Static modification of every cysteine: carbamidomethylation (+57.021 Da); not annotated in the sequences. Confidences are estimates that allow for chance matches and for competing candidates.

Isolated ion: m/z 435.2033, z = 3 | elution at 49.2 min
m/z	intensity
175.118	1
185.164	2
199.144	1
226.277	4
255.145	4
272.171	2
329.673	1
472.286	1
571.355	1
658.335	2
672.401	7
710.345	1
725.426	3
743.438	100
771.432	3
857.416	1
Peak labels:
857.416 y6+
710.345 y5+
175.118 y1+
Sequence: ADM(ox)IFDEYKR (prob. 90%)
Chemical formula: C57H86N14O19S
Calculated mass: 1302.5914 Da
Error: -2.6 ppm
Intensity explained: 3%
Cleavages seen: 3 of 9
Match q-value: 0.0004
Protein: Uncharacterized protein (CHLRE_07g340200v5, A8ITK6)
Residues: 289-298
Protein's organism: Chlamydomonas reinhardtii
Measured neutral mass: 1302.588 Da
Residues whose order the peaks leave open: A1-I4, D6-K9

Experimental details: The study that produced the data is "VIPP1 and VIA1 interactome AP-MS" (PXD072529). Species listed for the study: Synechocystis sp. PCC 6803 and Chlamydomonas reinhardtii. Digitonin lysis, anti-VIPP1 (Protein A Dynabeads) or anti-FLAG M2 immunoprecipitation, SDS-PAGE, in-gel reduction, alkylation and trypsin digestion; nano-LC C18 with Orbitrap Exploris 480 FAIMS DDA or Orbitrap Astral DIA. Recorded for this sample: extract: co-immunoprecipitation eluate, in-gel trypsin digest. Enzyme: trypsin. Method used for fragmentation: HCD.